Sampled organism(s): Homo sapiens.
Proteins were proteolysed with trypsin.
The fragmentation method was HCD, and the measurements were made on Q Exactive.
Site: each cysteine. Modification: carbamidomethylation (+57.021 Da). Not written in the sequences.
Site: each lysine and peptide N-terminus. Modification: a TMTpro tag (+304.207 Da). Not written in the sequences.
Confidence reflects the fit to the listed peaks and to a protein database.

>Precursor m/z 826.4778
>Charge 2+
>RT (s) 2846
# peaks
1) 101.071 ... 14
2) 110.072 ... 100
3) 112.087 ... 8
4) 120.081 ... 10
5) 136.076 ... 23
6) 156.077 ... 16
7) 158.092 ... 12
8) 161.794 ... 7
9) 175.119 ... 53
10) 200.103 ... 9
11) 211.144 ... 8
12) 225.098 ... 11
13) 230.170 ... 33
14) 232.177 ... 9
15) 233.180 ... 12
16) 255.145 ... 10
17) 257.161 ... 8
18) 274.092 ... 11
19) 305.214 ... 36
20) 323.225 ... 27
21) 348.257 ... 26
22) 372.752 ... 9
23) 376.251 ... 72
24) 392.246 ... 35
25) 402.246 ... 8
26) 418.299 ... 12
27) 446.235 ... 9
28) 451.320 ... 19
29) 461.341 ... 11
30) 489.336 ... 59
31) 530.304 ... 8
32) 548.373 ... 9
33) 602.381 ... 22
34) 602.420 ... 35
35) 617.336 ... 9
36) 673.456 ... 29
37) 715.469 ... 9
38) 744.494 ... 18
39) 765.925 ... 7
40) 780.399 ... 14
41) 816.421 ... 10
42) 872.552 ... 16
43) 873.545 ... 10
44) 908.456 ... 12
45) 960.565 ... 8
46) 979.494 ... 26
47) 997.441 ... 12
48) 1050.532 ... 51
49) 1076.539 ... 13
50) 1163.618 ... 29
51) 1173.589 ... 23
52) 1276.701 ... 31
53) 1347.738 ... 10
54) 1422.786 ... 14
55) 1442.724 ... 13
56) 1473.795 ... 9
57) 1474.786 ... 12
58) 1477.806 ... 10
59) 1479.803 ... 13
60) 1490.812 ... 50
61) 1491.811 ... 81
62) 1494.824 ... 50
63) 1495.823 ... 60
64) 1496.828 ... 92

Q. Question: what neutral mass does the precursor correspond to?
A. In daltons, 1650.941, from (m/z − 1.00728) × 2.

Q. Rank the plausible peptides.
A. ALIAAQYSGAQVR - 99%

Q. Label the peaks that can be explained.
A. b1 (376.251), b2 (489.336), y1 (175.119), y10 (1050.532), intact tag (305.214), b3 (602.420), y12 (1276.701), b4 (673.456), y11 (1163.618), y9 (979.494), a1 (348.257), Y immonium (136.076), b5 (744.494), b6 (872.552), y7 (780.399), Q immonium (101.071), y1-NH3 (158.092), y8 (908.456), a2 (461.341), y6 (617.336), y2-NH3 (257.161), R-NH3 immonium (112.087), y3 (402.246), y5 (530.304)

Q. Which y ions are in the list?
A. y1, y3, y5, y6, y7, y8, y9, y10, y11 and y12.

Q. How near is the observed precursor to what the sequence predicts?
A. Compared with the calculated m/z (826.4762), the error amounts to +2.0 ppm.

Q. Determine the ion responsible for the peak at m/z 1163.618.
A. At m/z 1163.618: y11, corresponding to the last 11 residues (IAAQYSGAQVR), charge 1+.

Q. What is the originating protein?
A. Elongation factor 1-gamma (EEF1G, P26641), residues 18 to 30.